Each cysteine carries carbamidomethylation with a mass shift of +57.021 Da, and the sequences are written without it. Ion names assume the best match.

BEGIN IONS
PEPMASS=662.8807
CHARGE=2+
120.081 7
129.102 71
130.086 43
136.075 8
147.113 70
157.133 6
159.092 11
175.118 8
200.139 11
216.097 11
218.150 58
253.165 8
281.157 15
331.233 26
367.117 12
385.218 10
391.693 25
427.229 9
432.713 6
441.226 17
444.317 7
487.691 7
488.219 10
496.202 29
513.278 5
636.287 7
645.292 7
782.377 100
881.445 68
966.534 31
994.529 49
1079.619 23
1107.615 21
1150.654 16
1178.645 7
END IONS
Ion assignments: y1 (147.113); y2 (218.150); y3 (331.233); y4 (444.317); b3 (385.218); b4 (513.278); b7 (782.377); b7 2+ (391.693); b8 (881.445); b8 2+ (441.226); b9 (994.529); b10 (1107.615); b11 (1178.645); y1-H2O (129.102); y1-NH3 (130.086); y2-H2O (200.139); b2-NH3 (253.165); b8-NH3 2+ (432.713); a9 (966.534); a10 (1079.619); a11 (1150.654)
ID: LRDQGPDVLLAK (prob. 0.99)
Modified residues: none; Theoretical neutral mass: 1323.7510 Da; Precursor mass error: -3.2 ppm; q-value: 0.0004; From protein: Inter alpha-trypsin inhibitor, heavy chain 4 (Itih4, F7EYF5); Position in protein: 497-508; Measured neutral mass: 1323.747 Da; Order taken from the database: L1-D3, G5-D7

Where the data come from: Species: Rattus norvegicus. Sample details: method: nanoLC-MS/MS, data-dependent acquisition, label-free. Proteins were digested with trypsin.